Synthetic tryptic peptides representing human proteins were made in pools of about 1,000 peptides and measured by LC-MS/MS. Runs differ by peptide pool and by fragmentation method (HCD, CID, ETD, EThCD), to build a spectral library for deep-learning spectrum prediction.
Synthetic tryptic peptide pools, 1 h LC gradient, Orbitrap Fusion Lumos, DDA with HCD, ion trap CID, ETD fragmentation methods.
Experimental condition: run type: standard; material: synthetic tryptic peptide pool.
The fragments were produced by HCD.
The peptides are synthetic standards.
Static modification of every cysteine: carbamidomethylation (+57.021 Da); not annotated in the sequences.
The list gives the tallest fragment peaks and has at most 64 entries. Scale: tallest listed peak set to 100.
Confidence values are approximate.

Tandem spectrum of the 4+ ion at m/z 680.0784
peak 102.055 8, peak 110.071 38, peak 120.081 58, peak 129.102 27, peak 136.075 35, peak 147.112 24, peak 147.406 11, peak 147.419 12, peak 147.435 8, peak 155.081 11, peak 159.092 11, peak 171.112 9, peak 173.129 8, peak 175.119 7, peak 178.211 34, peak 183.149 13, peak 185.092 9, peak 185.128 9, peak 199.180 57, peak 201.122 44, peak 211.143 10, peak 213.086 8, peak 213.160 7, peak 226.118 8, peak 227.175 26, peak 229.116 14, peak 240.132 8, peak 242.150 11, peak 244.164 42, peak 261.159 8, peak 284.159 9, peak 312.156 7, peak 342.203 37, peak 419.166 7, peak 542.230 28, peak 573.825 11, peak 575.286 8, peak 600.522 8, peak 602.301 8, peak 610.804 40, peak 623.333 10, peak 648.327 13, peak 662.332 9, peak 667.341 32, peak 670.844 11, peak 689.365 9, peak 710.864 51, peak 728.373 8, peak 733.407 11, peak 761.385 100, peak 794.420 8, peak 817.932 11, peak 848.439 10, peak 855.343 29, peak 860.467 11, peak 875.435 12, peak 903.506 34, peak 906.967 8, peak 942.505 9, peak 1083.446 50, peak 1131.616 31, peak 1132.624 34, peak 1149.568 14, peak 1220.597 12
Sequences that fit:
  GNHLCGSELDITSLASDSVLNHHQL | fairly confident
Mods: only the fixed ones
Calculated mass: 2716.2875 Da
Precursor mass error: -1.1 ppm
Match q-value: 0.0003
Specificity: one end was not made by the enzyme
Order taken from the database: G1-E8, I11-T12, S16-S18, N21-L25
Fragment annotation:
761.39  y6
710.86  y13(2+)
1083.45  b10
610.80  y11(2+)
110.07  Imm-H
342.20  int(LDI)
667.34  y12(2+)
855.34  b8
542.23  b10(2+)
1149.57  y10
648.33  y5
1220.60  y11
875.44  y16(2+)
860.47  y7
242.15  y2-H2O
817.93  y15(2+)
102.06  Imm-E
575.29  y10(2+)
602.30  y11-NH3(2+)
419.17  b8-H2O(2+)